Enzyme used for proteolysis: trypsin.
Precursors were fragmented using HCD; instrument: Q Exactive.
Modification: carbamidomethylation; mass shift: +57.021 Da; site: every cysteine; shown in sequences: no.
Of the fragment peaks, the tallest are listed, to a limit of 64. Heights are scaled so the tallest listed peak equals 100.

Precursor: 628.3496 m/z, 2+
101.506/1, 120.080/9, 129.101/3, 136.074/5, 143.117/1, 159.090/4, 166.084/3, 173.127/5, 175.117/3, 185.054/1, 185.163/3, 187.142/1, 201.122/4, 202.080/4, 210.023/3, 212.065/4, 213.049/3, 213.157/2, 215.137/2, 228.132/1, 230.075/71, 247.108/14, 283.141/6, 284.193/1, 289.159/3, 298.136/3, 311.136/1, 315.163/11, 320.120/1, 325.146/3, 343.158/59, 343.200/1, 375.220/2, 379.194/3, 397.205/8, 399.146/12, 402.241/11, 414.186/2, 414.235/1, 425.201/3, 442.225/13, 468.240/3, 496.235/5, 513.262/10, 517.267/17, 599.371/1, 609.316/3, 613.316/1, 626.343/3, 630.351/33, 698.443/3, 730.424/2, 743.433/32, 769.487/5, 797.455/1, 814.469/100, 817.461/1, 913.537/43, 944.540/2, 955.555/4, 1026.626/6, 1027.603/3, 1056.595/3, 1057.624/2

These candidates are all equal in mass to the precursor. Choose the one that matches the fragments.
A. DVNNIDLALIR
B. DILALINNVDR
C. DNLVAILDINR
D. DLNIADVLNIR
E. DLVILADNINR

Candidate C. b and y ions matched in the spectrum: 1 for A, 2 for B, 14 for C, 5 for D and 4 for E.

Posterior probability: 99%
Peak labels:
mz,ion
175.117,y1
289.159,y2
402.241,y3
517.267,y4
630.351,y5
743.433,y6
814.469,y7
913.537,y8
1026.626,y9
230.075,b2
343.158,b3
442.225,b4
513.262,b5
626.343,b6
212.065,b2-18
213.049,b2-17
325.146,b3-18
425.201,b4-17
496.235,b5-17
609.316,b6-17
202.080,a2
315.163,a3
185.163,int LV-28
213.157,int LV
228.132,int NL
284.193,int LVA